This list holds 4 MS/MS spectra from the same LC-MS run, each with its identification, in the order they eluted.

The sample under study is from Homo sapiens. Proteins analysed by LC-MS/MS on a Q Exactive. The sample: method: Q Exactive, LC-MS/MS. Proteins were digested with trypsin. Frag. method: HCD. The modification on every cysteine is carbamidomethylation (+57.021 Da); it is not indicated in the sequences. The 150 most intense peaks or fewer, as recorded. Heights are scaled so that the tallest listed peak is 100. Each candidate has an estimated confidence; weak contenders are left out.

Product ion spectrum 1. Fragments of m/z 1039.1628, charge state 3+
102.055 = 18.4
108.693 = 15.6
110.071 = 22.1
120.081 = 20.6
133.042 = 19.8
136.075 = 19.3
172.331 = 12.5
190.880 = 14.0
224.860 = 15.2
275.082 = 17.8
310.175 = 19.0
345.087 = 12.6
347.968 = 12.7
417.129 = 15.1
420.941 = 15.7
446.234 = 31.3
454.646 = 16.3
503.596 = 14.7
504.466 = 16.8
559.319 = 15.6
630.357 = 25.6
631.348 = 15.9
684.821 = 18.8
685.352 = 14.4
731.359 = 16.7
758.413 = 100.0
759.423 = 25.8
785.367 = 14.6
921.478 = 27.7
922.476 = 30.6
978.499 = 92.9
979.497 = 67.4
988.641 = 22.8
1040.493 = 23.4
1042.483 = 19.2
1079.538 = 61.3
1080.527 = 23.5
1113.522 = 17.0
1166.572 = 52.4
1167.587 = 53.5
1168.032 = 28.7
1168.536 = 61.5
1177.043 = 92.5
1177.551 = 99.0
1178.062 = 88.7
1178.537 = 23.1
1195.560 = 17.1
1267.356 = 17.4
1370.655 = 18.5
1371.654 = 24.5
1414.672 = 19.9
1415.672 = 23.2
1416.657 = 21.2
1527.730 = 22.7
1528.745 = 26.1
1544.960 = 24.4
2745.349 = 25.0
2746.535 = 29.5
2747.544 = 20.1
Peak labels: 102.06: E immonium, 120.08: F immonium, 133.04: C(cam) immonium, 136.08: Y immonium, 275.08: internal-GCG, 446.23: y4, 559.32: y5, 630.36: y6, 758.41: y8, 785.37: y16-H2O²⁺, 921.48: y9, 922.48: y9 isotope, 978.50: y10, 979.50: y10 isotope, 1042.48: b9, 1079.54: y11, 1166.57: y12, 1370.66: y14, 1371.65: y14 isotope, 1414.67: b12, 1415.67: b12 isotope, 1527.73: b13, 1528.75: b13 isotope
Possible identities:
1) IDDDANLERVCLLGCGFSTGYGAAINNAK at M+1: 0.90

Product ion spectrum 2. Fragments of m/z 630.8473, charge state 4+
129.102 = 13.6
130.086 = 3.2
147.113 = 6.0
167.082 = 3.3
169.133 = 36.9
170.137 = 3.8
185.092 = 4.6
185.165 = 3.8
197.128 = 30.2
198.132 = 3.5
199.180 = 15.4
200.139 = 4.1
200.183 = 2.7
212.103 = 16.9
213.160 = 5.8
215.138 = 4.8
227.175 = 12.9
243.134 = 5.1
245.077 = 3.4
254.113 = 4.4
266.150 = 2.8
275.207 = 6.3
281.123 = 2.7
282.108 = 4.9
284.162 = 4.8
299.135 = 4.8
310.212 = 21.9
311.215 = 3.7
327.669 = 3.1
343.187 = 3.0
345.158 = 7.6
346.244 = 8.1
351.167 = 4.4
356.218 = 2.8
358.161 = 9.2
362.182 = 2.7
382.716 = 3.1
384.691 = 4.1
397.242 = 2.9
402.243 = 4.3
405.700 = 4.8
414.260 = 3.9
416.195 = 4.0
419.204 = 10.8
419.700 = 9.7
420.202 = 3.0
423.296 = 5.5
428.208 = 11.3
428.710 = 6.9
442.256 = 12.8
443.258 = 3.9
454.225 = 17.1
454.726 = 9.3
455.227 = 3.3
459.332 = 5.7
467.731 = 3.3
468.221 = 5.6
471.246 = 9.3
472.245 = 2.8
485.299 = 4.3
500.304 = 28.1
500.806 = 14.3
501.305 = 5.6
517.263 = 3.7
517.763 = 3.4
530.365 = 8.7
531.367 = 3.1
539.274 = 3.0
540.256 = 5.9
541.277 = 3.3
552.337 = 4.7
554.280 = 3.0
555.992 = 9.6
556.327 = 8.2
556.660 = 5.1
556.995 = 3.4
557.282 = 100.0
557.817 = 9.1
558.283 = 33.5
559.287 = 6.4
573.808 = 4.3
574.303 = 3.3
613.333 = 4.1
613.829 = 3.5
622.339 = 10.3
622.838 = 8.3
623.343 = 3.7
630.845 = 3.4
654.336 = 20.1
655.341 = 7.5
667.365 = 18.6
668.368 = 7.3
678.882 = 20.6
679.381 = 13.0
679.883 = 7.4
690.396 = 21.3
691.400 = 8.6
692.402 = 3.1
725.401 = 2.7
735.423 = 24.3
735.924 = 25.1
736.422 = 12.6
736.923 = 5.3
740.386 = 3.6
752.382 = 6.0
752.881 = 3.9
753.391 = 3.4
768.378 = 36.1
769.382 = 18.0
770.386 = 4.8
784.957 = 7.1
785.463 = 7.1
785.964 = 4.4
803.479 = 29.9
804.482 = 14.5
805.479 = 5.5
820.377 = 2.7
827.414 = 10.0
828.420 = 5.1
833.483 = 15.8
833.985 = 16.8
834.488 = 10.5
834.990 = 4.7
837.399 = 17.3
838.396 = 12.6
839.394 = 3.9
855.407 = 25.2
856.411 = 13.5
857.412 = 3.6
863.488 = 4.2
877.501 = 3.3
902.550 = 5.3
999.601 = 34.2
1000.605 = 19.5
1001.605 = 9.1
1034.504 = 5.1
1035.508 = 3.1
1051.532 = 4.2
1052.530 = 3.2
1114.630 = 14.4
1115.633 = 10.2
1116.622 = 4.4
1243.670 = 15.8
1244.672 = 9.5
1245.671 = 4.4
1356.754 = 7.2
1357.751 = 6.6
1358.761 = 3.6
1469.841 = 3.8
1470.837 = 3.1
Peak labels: 129.10: y1-H2O, 130.09: y1-NH3, 147.11: y1, 167.08: internal-SP-H2O, 169.13: internal-PV-CO, 170.14: internal-PV-CO isotope, 185.09: internal-SP, 185.17: internal-VL-CO, 197.13: internal-PV, 198.13: internal-PV isotope, 199.18: internal-LL-CO, 200.14: internal-AK, 200.18: internal-LL-CO isotope, 212.10: internal-PN, 213.16: internal-VL, 215.14: internal-LE-CO, 227.18: internal-LL, 243.13: internal-LE, 245.08: internal-ED, 266.15: internal-SPV-H2O, 275.21: y2, 281.12: internal-PNS-H2O, 284.16: internal-SPV, 299.14: internal-PNS, 310.21: internal-PVL, 311.22: internal-PVL isotope, 327.67: b5²⁺, 343.19: b2, 345.16: internal-LCA, 346.24: y3, 356.22: internal-LLE, 358.16: internal-LED, 384.69: b6²⁺, 397.24: internal-SPVL, 402.24: y7²⁺, 414.26: a3, 416.20: internal-CALA, 419.20: b7-H2O²⁺, 423.30: internal-PVLL, 428.21: b7²⁺, 428.71: b7²⁺ isotope, 442.26: b3, 443.26: b3 isotope, 459.33: y4, 467.73: b8-H2O²⁺, 468.22: b8-NH3²⁺, 471.25: internal-LLED, 472.25: internal-LLED isotope, 500.30: y9²⁺, 500.81: y9²⁺ isotope, 501.31: y9²⁺ 2nd isotope, 517.26: b9-H2O²⁺, 517.76: b9-H2O²⁺ isotope, 530.37: y5, 531.37: y5 isotope, 539.27: b4-H2O, 540.26: b4-NH3, 541.28: internal-PVLCA, 552.34: internal-PVLLE, 555.99: y15³⁺, 556.33: y15³⁺ isotope, 556.66: y15³⁺ 2nd isotope, 557.00: y15³⁺ 3rd isotope, 557.28: b4, 557.82: y10²⁺, 558.28: b4 isotope, 559.29: b4 2nd isotope, 573.81: b10-H2O²⁺, 613.33: y11-H2O²⁺, 613.83: y11-H2O²⁺ isotope, 622.34: y11²⁺, 622.84: y11²⁺ isotope, 623.34: y11²⁺ 2nd isotope, 630.85: p⁴⁺, 654.34: b5, 655.34: b5 isotope, 667.37: internal-PVLLED, 668.37: internal-PVLLED isotope, 678.88: y12²⁺, 679.38: y12²⁺ isotope, 679.88: y12²⁺ 2nd isotope, 690.40: y6, 691.40: y6 isotope, 692.40: y6 2nd isotope, 735.42: y13²⁺, 735.92: y13²⁺ isotope, 736.42: y13²⁺ 2nd isotope, 736.92: y13²⁺ 3rd isotope, 740.39: a6, 752.38: b13-H2O²⁺, 752.88: b13-H2O²⁺ isotope, 768.38: b6, 769.38: b6 isotope, 770.39: b6 2nd isotope, 784.96: y14²⁺, 785.46: y14²⁺ isotope, 785.96: y14²⁺ 2nd isotope, 803.48: y7, 804.48: y7 isotope, 805.48: y7 2nd isotope, 827.41: a7, 828.42: a7 isotope, 833.48: y15²⁺, 833.99: y15²⁺ isotope, 834.49: y15²⁺ 2nd isotope, 834.99: y15²⁺ 3rd isotope, 837.40: b7-H2O, 838.40: b7-H2O isotope, 839.39: b7-H2O 2nd isotope, 855.41: b7, 856.41: b7 isotope, 857.41: b7 2nd isotope, 902.55: y8, 999.60: y9, 1000.61: y9 isotope, 1001.61: y9 2nd isotope, 1034.50: b9-NH3, 1035.51: b9-NH3 isotope, 1051.53: b9, 1052.53: b9 isotope, 1114.63: y10, 1115.63: y10 isotope, 1243.67: y11, 1244.67: y11 isotope, 1245.67: y11 2nd isotope, 1356.75: y12, 1357.75: y12 isotope, 1358.76: y12 2nd isotope, 1469.84: y13, 1470.84: y13 isotope
Possible identities:
1) RWVDPNSPVLLEDPVLCALAKK: 0.90

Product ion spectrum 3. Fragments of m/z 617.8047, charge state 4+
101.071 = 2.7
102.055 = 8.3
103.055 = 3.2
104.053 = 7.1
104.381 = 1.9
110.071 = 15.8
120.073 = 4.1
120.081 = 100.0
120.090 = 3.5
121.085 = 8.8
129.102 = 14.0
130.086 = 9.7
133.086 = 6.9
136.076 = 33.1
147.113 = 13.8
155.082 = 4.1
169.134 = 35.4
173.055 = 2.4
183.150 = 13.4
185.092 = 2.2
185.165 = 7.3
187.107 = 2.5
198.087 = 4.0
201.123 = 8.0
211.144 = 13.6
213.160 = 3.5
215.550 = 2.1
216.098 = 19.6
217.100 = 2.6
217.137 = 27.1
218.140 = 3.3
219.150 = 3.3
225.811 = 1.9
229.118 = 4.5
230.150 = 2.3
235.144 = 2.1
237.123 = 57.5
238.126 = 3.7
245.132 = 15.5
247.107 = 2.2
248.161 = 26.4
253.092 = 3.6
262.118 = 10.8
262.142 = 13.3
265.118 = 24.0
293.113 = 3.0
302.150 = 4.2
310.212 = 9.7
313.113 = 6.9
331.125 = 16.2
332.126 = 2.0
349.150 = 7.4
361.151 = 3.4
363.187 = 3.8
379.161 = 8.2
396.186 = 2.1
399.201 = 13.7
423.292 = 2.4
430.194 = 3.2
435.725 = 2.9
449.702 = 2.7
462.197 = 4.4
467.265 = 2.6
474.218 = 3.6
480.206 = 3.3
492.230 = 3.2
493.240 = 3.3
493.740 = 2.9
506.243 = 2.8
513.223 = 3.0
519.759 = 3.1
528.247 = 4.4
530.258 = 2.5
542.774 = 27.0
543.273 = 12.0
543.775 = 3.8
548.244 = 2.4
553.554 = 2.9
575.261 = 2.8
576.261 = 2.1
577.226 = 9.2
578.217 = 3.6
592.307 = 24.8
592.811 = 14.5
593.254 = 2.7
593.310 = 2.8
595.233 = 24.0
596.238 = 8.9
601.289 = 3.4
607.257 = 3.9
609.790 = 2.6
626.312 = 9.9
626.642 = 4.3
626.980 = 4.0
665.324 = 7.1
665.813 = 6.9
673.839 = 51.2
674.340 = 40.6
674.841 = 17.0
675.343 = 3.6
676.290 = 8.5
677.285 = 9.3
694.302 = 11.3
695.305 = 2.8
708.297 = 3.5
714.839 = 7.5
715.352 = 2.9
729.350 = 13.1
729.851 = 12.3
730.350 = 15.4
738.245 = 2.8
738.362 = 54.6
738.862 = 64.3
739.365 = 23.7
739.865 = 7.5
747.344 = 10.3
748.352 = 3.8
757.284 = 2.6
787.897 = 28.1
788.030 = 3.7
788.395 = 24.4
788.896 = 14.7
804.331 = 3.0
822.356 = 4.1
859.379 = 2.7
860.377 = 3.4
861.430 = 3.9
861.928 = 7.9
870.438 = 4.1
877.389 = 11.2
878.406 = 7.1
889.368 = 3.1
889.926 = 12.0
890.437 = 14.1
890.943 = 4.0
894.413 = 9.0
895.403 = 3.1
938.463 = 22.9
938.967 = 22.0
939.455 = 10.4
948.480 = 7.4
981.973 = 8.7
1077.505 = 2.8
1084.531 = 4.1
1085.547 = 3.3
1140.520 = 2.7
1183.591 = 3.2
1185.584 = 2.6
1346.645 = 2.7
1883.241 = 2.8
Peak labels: 102.06: E immonium, 104.05: M immonium, 110.07: H immonium, 120.08: F immonium, 121.09: F immonium isotope, 129.10: y1-H2O, 130.09: y1-NH3, 136.08: Y immonium, 147.11: y1, 155.08: internal-PG, 185.09: internal-SP, 187.11: internal-SV, 201.12: internal-VE-CO, 217.14: a2, 218.14: a2 isotope, 229.12: internal-VE, 245.13: b2, 253.09: internal-HD, 262.12: internal-FN, 262.14: y2, 265.12: internal-EY-CO, 293.11: internal-EY, 302.15: internal-PGF, 349.15: internal-FNS, 399.20: y3, 435.73: y7²⁺, 493.24: y8²⁺, 493.74: y8²⁺ isotope, 506.24: b4, 528.25: y4, 530.26: internal-PGFVE, 542.77: y9²⁺, 543.27: y9²⁺ isotope, 543.78: y9²⁺ 2nd isotope, 575.26: b5-H2O, 576.26: b5-H2O isotope, 592.31: y10²⁺, 592.81: y10²⁺ isotope, 593.31: y10²⁺ 2nd isotope, 665.32: y11-NH3²⁺, 673.84: y11²⁺, 674.34: y11²⁺ isotope, 674.84: y11²⁺ 2nd isotope, 675.34: y11²⁺ 3rd isotope, 729.35: b7-H2O, 738.36: y12²⁺, 738.86: y12²⁺ isotope, 739.37: y12²⁺ 2nd isotope, 739.87: y12²⁺ 3rd isotope, 747.34: b7, 748.35: b7 isotope, 787.90: y13²⁺, 788.40: y13²⁺ isotope, 788.90: y13²⁺ 2nd isotope, 861.43: y14²⁺, 861.93: y14²⁺ isotope, 870.44: y7, 877.39: b8-NH3, 889.93: y15²⁺, 894.41: b8, 938.46: y16²⁺, 938.97: y16²⁺ isotope, 981.97: y17²⁺, 1084.53: y9, 1183.59: y10, 1346.65: y11
Possible identities:
1) LMFNSPGFVEYVVDRSVEHDK: 0.99

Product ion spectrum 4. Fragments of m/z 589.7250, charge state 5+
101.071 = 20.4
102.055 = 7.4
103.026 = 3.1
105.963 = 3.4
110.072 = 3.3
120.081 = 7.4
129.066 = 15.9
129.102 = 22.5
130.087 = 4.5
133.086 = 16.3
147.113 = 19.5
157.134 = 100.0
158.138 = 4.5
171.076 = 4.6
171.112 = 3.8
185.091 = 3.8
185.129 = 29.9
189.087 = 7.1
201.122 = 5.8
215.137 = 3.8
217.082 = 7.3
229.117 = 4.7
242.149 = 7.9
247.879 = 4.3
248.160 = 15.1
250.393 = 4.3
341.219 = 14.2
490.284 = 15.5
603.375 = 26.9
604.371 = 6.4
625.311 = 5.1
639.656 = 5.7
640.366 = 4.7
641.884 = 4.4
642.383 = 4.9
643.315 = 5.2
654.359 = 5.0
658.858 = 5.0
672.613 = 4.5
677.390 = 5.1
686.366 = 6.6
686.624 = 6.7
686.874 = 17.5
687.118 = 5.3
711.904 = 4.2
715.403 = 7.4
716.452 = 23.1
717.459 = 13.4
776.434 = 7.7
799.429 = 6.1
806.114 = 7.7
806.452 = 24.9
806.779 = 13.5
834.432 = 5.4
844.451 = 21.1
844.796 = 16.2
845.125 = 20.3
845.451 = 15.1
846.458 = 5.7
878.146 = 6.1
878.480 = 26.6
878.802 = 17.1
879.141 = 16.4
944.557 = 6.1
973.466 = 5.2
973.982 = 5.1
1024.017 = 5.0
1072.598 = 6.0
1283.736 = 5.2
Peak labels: 101.07: Q immonium, 102.06: E immonium, 110.07: H immonium, 129.07: internal-GA, 129.10: y1-H2O, 130.09: y1-NH3, 147.11: y1, 157.13: a2, 158.14: a2 isotope, 171.11: internal-LG, 185.13: b2, 189.09: internal-TD-CO, 201.12: internal-DL-CO, 215.14: internal-LT, 217.08: internal-TD, 229.12: internal-DL, 242.15: b3, 248.16: y2, 490.28: y4, 603.38: y5, 641.88: y11²⁺, 642.38: y11²⁺ isotope, 716.45: y6, 717.46: y6 isotope, 806.11: y20³⁺, 844.45: y21³⁺, 878.15: y22³⁺, 944.56: y8
Possible identities:
1) ALGATDCLNPRDLHKPIQEVIIELTK: 0.90